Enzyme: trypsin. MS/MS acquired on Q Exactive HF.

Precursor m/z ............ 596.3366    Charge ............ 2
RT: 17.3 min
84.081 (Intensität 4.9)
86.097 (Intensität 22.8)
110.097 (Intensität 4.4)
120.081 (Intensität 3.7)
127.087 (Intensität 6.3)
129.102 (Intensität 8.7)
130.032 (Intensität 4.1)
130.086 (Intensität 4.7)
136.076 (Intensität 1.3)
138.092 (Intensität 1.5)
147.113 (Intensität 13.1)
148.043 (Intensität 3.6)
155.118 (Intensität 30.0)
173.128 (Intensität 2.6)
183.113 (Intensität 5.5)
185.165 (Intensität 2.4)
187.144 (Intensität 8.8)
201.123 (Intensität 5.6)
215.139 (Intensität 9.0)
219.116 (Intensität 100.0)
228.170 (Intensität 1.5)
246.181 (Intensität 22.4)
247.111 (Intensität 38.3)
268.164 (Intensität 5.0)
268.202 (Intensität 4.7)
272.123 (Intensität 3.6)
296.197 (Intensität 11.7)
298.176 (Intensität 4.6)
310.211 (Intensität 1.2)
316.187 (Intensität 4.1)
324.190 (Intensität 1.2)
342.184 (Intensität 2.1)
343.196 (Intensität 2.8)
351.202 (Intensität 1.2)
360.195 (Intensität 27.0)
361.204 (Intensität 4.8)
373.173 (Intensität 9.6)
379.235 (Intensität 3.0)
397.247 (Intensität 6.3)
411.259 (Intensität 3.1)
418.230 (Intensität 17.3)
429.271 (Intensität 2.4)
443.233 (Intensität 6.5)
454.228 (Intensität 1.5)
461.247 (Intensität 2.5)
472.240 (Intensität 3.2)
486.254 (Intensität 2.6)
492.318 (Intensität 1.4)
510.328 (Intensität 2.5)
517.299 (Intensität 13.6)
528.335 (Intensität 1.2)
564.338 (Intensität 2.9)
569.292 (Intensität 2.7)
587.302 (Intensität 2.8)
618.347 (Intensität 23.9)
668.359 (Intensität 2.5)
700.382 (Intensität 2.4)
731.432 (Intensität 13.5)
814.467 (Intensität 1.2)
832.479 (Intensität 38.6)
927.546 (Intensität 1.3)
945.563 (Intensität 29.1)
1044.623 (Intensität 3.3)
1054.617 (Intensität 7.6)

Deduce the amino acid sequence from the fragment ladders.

The precursor appears at m/z 596.3366 with charge 2+; its neutral mass is 1190.659 Da.

y ladder as read from the C-terminus, with water plus a proton (19.018) as the base:
y1 147.113: +128.095 = K
y2 246.181: +99.068 = V
y3 361.204: +115.023 = D
y4 418.230: +57.026 = G
y5 517.299: +99.069 = V
y6 618.347: +101.048 = T
y7 731.432: +113.085 = L/I
y8 832.479: +101.047 = T
y9 945.563: +113.084 = L/I
y10 1044.623: +99.060 = V
Final y -> MH+: 147.04 = M(+15.99)

Here is the b series, read from the N-terminus and starting from a proton (1.007):
b2 247.111: +246.104 = maybe M(+15.99) + V; order not shown
b3 360.195: +113.084 = L/I
b4 461.247: +101.052 = T

The peptide matched here is M[Oxidation]VITITVGDVK; its mass is calculated as 1190.658 Da. The mass differences alone cannot distinguish L from I.

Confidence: 99%
Marked peaks: 219.116 a2; 832.479 y8; 247.111 b2; 945.563 y9; 360.195 b3; 618.347 y6; 86.097 immonium L/I; 246.181 y2; 418.230 y4; 517.299 y5; 731.432 y7; 147.113 y1; 296.197 b3-CH4SO; 373.173 internal-TVGD; 215.139 internal-IT; 187.144 internal-IT-CO; 129.102 y1-H2O; 443.233 b4-H2O; 397.247 b4-CH4SO; 201.123 internal-TV; 183.113 b2-CH4SO; 84.081 immonium K-NH3; 361.204 y3; 130.086 y1-NH3; 298.176 internal-TIT-H2O; 316.187 internal-TIT; 272.123 internal-VGD; 1044.623 y10; 564.338 prec-CH4SO^2; 343.196 y3-H2O; 173.128 internal-TV-CO; 510.328 b5-CH4SO; 461.247 b4; 429.271 internal-ITIT; 342.184 b3-H2O; 228.170 y2-H2O; 927.546 y9-H2O; 814.467 y8-H2O